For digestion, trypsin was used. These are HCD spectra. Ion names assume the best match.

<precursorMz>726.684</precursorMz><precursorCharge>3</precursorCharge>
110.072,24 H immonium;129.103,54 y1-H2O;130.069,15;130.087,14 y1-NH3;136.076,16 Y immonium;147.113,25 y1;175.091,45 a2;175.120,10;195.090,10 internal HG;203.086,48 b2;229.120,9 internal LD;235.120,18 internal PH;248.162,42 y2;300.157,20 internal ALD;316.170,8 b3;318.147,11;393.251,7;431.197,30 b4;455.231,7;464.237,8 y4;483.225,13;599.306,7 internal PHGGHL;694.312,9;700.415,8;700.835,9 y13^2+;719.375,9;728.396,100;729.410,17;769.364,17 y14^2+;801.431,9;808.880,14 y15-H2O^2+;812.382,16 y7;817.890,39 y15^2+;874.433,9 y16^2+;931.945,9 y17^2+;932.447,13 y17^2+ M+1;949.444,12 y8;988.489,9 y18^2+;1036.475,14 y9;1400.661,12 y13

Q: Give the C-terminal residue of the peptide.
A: Lysine, written K.

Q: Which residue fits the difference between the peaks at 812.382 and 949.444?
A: The interval measures 137.062 and matches histidine (H), residue mass 137.059.

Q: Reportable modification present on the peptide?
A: Negative.

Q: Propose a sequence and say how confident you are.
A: MALDLPHGGHLSHGYQTDTK
Confidence: 99%

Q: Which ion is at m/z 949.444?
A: The peak at m/z 949.444 belongs to y8, i.e. the last 8 residues (HGYQTDTK), charge 1+.

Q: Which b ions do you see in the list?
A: b2, b3 and b4.

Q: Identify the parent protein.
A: Serine hydroxymethyltransferase (LOC123096060, A0A0C4BJE5), residues 161 to 180 (not unique: other genes encoding it, 1).

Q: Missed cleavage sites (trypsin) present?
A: No missed sites.